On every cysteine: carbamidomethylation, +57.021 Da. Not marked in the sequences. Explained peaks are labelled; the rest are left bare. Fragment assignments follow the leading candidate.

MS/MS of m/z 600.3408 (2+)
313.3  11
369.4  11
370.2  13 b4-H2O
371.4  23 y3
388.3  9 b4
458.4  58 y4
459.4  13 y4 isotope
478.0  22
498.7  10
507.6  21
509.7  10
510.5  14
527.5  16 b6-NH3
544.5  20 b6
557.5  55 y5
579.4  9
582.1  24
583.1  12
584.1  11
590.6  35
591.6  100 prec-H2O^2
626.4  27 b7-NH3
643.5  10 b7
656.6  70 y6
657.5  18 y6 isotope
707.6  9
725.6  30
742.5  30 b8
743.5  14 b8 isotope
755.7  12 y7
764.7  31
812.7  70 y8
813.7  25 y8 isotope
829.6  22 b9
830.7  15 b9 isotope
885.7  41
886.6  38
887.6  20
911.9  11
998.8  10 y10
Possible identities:
1. SNSVGVVVSPVR (high)
Intensity explained: 63%
Backbone bonds with an ion: 7 of 11
Source protein: PsbP C-terminal domain-containing protein (SELMODRAFT_91861, D8RE44)
Precursor neutral mass: 1198.667 Da
Order not fixed by the main ion series: S1-N2, S3-V4, P10-R12

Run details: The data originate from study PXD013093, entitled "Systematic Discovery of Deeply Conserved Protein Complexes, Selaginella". The sample is from Selaginella moellendorffii. Conditions of this sample: run type: fraction series; material: green tissue; extract: native protein extract, size exclusion chromatography; fraction: SEC fraction 30. Cleaved with trypsin. Instrument: Orbitrap Fusion Lumos. MS2 resolution: low (0.5 m/z tolerance).